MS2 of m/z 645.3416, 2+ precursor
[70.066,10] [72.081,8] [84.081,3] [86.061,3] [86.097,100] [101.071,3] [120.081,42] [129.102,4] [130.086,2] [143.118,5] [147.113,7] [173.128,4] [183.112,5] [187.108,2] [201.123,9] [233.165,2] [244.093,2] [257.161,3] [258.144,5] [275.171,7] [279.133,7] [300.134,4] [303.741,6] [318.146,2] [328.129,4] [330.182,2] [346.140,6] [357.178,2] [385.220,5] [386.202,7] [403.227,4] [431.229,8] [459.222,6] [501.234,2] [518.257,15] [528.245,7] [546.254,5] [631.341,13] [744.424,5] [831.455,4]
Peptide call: (pyro)-QSFLSLIDQQK
Estimated confidence: very strong
Close rivals: none
Precursor mass error: +1.8 ppm
Bonds covered: 8 of 10
Protein match: Interacts with FtsZ and MinD (DivIVA) (FTRO_0012580, A0A3F3GWU6)
Position in protein: 142-152
Taxon: Fructobacillus tropaeoli
Observed mass: 1288.669 Da
Residues whose order the peaks leave open: Q1-F3
Peak labels: {"84.081": "Imm-K-NH3", "86.097": "Imm-L/I", "101.071": "Imm-Q", "120.081": "Imm-F", "129.102": "y1-H2O", "130.086": "y1-NH3", "147.113": "y1", "173.128": "int LS-CO", "183.112": "int LS-H2O", "201.123": "int LS", "244.093": "int DQ", "257.161": "y2-H2O", "258.144": "y2-NH3", "275.171": "y2", "318.146": "a3", "328.129": "b3-H2O", "346.140": "b3", "357.178": "int IDQ", "385.220": "y3-H2O", "386.202": "y3-NH3", "403.227": "y3", "431.229": "a4", "459.222": "b4", "501.234": "y4-NH3", "518.257": "y4", "528.245": "b5-H2O", "546.254": "b5", "631.341": "y5", "744.424": "y6", "831.455": "y7"}

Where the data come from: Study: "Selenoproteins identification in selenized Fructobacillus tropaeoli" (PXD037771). The sample is from Fructobacillus tropaeoli. Cell-free extract separated by SEC (Superdex 200) with ICP-MS detection of Se; main peak collected, reduced (DTT), alkylated (iodoacetamide), trypsin digested on filter; nanoLC C18 90 min gradient, Q Exactive HF MS/MS. Conditions of this sample: strain: CRL 2034; material: cell-free extract; medium: MRSf; time: 24 h growth; extract: size-exclusion chromatography selenium peak fraction, trypsin digest. Proteins were subjected to digestion with trypsin. The measurements used Q Exactive HF as the mass spectrometer and HCD for fragmentation.